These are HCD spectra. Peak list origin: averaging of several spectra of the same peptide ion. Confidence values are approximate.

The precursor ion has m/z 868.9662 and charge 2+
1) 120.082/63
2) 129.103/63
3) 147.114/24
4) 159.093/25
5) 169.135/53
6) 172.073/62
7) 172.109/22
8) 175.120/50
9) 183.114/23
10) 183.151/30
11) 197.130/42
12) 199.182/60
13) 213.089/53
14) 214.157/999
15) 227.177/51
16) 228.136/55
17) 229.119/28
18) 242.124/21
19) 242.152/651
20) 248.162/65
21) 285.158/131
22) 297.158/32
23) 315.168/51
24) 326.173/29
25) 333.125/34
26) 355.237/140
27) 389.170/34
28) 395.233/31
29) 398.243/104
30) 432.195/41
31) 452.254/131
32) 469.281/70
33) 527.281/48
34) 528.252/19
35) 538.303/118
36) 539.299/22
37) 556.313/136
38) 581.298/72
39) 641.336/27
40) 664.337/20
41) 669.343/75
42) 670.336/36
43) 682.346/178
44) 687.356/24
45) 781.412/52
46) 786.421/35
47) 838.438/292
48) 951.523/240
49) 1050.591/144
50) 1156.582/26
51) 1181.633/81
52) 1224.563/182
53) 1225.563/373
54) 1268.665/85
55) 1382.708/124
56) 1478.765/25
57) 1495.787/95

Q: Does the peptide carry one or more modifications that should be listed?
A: Yes, carbamidomethylation on the N-terminus.

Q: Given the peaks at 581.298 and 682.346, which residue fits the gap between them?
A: The match is threonine (T): gap 101.048, residue mass 101.048.

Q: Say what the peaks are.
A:
147.114	y1 +K
248.162	y2 +T
395.233	y3 +F
452.254	y4 +G
581.298	y5 +E
682.346	y6 +T
781.412	y7 +V
838.438	y8 +G
951.523	y9 +I
1050.591	y10 +V
1181.633	y11 +M
1268.665	y12 +S
1382.708	y13 +N
1495.787	y14 +L
242.152	b2 +[+57.0215]-AL
355.237	b3 +L
469.281	b4 +N
556.313	b5 +S
687.356	b6 +M
786.421	b7 +V
129.103	y1-H2O
664.337	y6-H2O
1478.765	y14-NH3
538.303	b5-H2O
669.343	b6-H2O
214.157	a2
199.182	internal-LL-CO
227.177	internal-LL
228.136	internal-LN
297.158	internal-LNS-H2O
315.168	internal-LNS
333.125	internal-NSM
432.195	internal-NSMV
120.082	Imm-F
539.299	b5-H2O isotope
670.336	b6-H2O isotope

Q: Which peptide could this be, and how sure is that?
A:
#1 [+57.0215]-ALLNSMVIGVTEGFTK | very strong

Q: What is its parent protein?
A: Large ribosomal subunit protein uL6 (rplF, P0AG55), residues 70 to 85.

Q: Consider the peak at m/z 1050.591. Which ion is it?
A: The ion y10 accounts for m/z 1050.591: the last 10 residues (VIGVTEGFTK), charge 1+.

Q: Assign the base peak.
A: Ion: a2. m/z: 214.157. Corresponds to the first 2 residues (AL), charge 1+, minus CO.

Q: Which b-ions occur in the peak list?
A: b2, b3, b4, b5, b6 and b7.